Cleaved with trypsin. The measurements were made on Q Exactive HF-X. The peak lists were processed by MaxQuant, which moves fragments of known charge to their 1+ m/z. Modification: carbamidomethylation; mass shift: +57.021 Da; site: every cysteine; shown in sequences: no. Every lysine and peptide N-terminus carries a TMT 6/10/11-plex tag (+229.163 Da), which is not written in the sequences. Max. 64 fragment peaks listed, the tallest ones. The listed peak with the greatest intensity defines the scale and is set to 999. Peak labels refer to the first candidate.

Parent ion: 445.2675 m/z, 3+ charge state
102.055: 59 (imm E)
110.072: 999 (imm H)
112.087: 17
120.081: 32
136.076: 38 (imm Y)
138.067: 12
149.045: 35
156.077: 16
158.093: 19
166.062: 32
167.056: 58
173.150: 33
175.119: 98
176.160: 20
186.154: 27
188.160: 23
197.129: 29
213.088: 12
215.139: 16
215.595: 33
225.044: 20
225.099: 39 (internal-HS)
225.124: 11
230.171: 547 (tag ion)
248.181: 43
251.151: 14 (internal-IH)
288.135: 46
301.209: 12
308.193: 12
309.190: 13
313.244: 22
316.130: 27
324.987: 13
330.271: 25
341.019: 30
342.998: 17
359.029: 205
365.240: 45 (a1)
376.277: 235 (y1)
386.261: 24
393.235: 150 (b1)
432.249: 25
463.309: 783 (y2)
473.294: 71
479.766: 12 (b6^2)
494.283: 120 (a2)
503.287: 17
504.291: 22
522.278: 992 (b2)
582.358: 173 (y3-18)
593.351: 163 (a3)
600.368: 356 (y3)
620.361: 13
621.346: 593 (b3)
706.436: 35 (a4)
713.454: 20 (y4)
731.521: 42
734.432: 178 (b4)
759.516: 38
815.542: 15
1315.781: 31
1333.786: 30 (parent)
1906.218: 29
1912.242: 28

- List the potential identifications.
  #1 YEVIHSK (99%)

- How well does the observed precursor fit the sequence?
  Against the calculated m/z of 445.2675, the error is 0.0 ppm.

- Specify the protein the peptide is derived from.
  PHD finger protein 3 (PHF3, Q92576), residues 514 to 520.

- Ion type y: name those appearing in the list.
  y1, y2, y3 and y4.

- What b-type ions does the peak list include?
  b1, b2, b3, b4 and b6.